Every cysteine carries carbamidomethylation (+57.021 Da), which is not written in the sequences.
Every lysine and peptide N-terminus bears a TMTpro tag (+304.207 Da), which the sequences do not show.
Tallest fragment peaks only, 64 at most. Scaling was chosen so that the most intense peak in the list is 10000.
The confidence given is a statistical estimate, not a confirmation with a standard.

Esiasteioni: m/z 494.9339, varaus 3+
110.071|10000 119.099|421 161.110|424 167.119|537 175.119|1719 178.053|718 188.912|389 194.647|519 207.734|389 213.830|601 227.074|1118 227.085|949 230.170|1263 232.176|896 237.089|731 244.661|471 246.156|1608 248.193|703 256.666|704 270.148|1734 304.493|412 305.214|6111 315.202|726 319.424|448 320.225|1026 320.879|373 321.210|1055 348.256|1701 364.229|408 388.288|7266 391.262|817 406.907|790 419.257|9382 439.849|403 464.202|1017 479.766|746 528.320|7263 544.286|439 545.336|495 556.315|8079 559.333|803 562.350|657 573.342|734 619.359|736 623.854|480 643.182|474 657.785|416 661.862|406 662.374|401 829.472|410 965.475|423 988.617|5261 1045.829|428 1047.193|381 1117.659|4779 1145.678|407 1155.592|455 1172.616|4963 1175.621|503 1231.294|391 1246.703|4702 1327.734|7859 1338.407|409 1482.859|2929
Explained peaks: 110.07 = Imm-H, 419.26 = b(1), 556.32 = b(2), 528.32 = a(2), 305.21 = intact tag, 988.62 = b(3), 1117.66 = b(4), 1246.70 = b(5), 270.15 = b(2)-NH3²⁺, 391.26 = a(1), 559.33 = b(4)²⁺, 237.09 = y(2), 562.35 = int. KE, 623.85 = b(5)²⁺
Possible identities:
1) NHKEEMS (85%)
Formula: C50[13C]14H105N13[15N]4O20S | Error: +0.3 ppm | Intensity explained: 53% | Backbone bonds with an ion: 5 of 6 | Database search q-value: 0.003 | Protein's organism: Homo sapiens | Observed mass: 1481.780 Da

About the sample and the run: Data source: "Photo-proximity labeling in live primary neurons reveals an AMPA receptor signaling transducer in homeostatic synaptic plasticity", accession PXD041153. The biological material was derived from Rattus norvegicus. Recorded for this sample: material: primary neurons. enzyme=trypsin. Acquisition instrument: Orbitrap Exploris 480. Charge deconvolution was applied to those fragments whose charge was readable.